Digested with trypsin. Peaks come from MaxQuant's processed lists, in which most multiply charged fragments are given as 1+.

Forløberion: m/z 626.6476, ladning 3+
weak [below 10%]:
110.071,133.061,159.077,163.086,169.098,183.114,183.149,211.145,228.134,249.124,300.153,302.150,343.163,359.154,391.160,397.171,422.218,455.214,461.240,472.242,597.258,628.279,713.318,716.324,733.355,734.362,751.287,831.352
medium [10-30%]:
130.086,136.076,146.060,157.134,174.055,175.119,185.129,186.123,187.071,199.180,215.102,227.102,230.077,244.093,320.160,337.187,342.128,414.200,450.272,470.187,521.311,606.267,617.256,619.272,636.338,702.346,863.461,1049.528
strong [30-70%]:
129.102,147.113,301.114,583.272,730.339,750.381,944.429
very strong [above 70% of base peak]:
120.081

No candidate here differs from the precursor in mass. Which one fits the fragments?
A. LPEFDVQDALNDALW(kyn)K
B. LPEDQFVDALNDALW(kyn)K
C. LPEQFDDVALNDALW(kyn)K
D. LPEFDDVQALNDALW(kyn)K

Option B: LPEDQFVDALNDALW(kyn)K. The matched b and y ions number 11 for A, 14 for B, 11 for C and 10 for D.

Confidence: 90%
Fragment ions: 120.081: imm(F); 129.102: y1-H2O; 130.086: y1-NH3; 147.113: y1; 157.134: int(AL-CO); 159.077: int(DA-CO); 169.098: y2++; 183.149: a2; 185.129: int(AL); 187.071: int(DA); 211.145: b2; 215.102: int(VD); 227.102: int(PE); 228.134: int(LN); 230.077: int(ND); 244.093: int(DQ); 300.153: int(DAL); 301.114: int(NDA); 320.160: y2-NH3; 337.187: y2; 342.128: int(PED); 343.163: int(LND); 391.160: int(DQF); 414.200: int(DALN); 450.272: y3; 455.214: b4; 470.187: int(PEDQ); 521.311: y4; 583.272: b5; 617.256: int(PEDQF); 636.338: y5; 702.346: a6; 713.318: b6-NH3; 716.324: int(PEDQFV); 730.339: b6; 733.355: y6-NH3; 750.381: y6; 863.461: y7; 944.429: b8; 1049.528: y9